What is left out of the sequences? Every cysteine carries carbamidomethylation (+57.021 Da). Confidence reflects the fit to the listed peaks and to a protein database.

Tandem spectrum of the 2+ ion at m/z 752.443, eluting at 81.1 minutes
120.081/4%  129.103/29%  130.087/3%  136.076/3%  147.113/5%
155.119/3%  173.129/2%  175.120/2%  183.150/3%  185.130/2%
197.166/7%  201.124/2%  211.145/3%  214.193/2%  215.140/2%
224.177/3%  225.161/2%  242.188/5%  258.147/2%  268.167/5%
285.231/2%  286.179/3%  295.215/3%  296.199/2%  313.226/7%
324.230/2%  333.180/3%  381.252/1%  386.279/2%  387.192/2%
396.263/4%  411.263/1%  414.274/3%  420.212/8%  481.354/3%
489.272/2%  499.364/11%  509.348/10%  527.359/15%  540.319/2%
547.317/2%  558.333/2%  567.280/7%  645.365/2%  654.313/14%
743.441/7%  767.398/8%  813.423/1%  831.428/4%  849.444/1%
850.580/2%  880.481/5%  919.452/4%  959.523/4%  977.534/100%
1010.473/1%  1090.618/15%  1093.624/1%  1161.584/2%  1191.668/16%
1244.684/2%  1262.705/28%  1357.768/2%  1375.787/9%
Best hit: KLATLPLLSFSGEK
ID confidence: very strong, 99%
PTMs: none | Calculated monoisotopic mass: 1502.8708 Da | Matched intensity: 90% | Bond coverage: 12 of 13 | Protein: Large ribosomal subunit protein uL4c (KIW84_046333, A0A9D4XMU7) | Position in protein: 53-66 | Species: Pisum sativum | Observed mass: 1502.871 Da | Termini: one end was not made by the enzyme
Assignments:
y_9+	977.53
y_1-H2O+	129.10
y_12+	1262.71
y_11+	1191.67
b_5+	527.36
y_10+	1090.62
y_6+	654.31
a_5+	499.36
b_5-H2O+	509.35
y_13+	1375.79
y_7+	767.40
y_4+	420.21
p-H2O++	743.44
y_5+	567.28
b_3+	313.23
b_2+	242.19
internal-LAT-H2O	268.17
y_8+	880.48
y_1+	147.11
b_4-H2O+	396.26
y_9-H2O+	959.52
imm F	120.08
y_3+	333.18
b_4+	414.27
b_2-H2O+	224.18
b_3-H2O+	295.22
internal-LAT	286.18
y_1-NH3+	130.09
internal-LP	211.15
internal-LP-CO	183.15
internal-LS-CO	173.13
b_8+	850.58
internal-LA	185.13
y_9++	489.27
y_12-H2O+	1244.68
internal-LPL	324.23
b_2-NH3+	225.16
b_13+	1357.77
a_2+	214.19
a_4+	386.28
internal-PLLSFS	645.37
b_3-NH3+	296.20
y_2-H2O+	258.15
internal-PLLSF	558.33
internal-TL	215.14
internal-LS	201.12
a_3+	285.23
internal-PLLS	411.26

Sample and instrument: The sample analysed here came from Lathyrus oleraceus. Experimental condition: material: chloroplast membrane fraction; extract: sucrose gradient membrane fraction, in-gel tryptic digest. Proteins were subjected to digestion with trypsin. Data were collected on Orbitrap Eclipse.